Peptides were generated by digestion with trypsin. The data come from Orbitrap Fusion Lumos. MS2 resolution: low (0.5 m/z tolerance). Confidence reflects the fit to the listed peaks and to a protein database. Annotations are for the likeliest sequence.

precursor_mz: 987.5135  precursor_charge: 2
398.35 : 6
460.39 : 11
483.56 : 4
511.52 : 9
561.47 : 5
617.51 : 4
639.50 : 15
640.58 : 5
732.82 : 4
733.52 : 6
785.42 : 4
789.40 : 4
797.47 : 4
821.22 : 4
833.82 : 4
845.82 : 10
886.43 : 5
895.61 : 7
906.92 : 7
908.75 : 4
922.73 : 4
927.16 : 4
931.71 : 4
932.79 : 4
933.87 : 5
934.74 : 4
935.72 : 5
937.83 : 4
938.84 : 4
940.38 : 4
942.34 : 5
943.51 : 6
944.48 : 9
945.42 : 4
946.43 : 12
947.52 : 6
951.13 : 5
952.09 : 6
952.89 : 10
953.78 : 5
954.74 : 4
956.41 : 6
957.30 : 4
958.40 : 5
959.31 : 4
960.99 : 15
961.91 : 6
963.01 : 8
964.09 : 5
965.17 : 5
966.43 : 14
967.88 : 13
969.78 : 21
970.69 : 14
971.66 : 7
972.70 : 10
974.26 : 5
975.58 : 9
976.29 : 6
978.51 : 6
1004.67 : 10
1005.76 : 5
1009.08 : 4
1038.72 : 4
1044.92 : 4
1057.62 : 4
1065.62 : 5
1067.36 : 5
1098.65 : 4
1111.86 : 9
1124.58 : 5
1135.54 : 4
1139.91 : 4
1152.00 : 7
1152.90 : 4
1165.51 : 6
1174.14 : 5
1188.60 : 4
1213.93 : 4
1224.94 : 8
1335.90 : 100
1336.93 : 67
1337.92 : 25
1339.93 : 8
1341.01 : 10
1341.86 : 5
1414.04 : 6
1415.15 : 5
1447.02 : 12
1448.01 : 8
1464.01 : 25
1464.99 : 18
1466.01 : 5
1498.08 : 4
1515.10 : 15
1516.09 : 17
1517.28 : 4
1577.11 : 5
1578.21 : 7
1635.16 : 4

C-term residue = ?
Residue: lysine (K).

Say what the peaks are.
460.39 y(4); 561.47 y(5) +T; 1004.67 y(10); 1335.90 y(13) +PSF; 1464.01 y(14) +Q; 845.82 y(16)^2+ +LI; 398.35 b(4); 511.52 b(5) +I; 639.50 b(6) +Q; 1213.93 b(12); 1414.04 b(14) +SL; 483.56 a(5); 640.58 b(6) iso1; 1005.76 y(10) iso1; 1336.93 y(13) iso1; 1415.15 b(14) iso1; 1464.99 y(14) iso1

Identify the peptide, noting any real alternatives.
GQVLIQPSFGGESLTPSEK
Estimated confidence: very strong, 99%